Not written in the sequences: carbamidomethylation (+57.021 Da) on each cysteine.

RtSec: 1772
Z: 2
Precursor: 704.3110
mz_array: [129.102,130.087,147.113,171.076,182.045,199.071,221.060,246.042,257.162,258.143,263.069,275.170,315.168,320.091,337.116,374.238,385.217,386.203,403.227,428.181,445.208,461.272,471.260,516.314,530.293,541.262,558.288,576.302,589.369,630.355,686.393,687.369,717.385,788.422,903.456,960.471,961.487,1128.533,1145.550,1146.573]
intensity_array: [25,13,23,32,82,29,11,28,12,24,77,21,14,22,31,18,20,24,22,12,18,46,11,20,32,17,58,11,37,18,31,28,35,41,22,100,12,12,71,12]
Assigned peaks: 147.113 -> y1, 275.170 -> y2, 403.227 -> y3, 516.314 -> y4, 630.355 -> y5, 717.385 -> y6, 788.422 -> y7, 903.456 -> y8, 960.471 -> y9, 1145.550 -> y11, 263.069 -> b2, 320.091 -> b3, 129.102 -> y1-H2O, 130.087 -> y1-NH3, 257.162 -> y2-H2O, 258.143 -> y2-NH3, 385.217 -> y3-H2O, 386.203 -> y3-NH3, 1128.533 -> y11-NH3, 199.071 -> b2-CH4SO, 315.168 -> SNL internal
Interpretation: DM(ox)GQGDASNLQQK
How sure: almost certain
Calculated monoisotopic mass: 1406.6096 Da; Precursor mass error: -1.5 ppm; Matched intensity: 55%; Bonds covered: 11 of 12; From protein: Large neutral amino acids transporter small subunit 1 (Slc7a5, Q9Z127); Position in protein: 223-235; Protein's organism: Mus musculus; Residues whose order the peaks leave open: D1-M2

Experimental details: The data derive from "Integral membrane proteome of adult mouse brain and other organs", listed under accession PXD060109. The sample under study is from Mus musculus. Conditions of this sample: genotype: wild type; material: spleen; extract: integral membrane fraction (carbonate-extracted); time: adult. Cleavage enzyme: trypsin.